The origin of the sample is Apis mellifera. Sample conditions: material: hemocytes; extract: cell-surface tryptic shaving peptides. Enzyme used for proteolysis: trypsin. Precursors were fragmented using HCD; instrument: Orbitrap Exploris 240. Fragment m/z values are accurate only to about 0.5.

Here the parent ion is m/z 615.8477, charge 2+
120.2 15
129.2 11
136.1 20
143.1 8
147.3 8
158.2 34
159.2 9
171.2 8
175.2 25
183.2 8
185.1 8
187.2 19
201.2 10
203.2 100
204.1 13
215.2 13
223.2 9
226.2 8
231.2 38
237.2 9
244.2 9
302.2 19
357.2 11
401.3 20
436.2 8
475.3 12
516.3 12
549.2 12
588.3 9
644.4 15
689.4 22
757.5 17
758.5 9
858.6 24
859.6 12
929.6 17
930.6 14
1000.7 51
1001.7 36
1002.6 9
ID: MVAATLQDIIR
P(correct): 99%
Alternative assignments: none found
Chemical formula: C53H95N15O16S
Error: +0.5 ppm
Cleavages seen: 8 of 10
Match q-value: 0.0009
Protein match: Alpha-1,4 glucan phosphorylase (409267, A0A7M7GQ45)
Protein positions: 300-310
Species: Apis mellifera
Neutral mass: 1229.681 Da
Order not fixed by the main ion series: M1-V2
Peak annotations:
a2+	203.2
y9+	1000.7
b2+	231.2
y9+ isotope	1001.7
y1-NH3+	158.2
y1+	175.2
y7+	858.6
y3+	401.3
b3+	302.2
y6+	757.5
y8+	929.6
y5+	644.4
y4+	516.3
y7+ isotope	859.6
y6+ isotope	758.5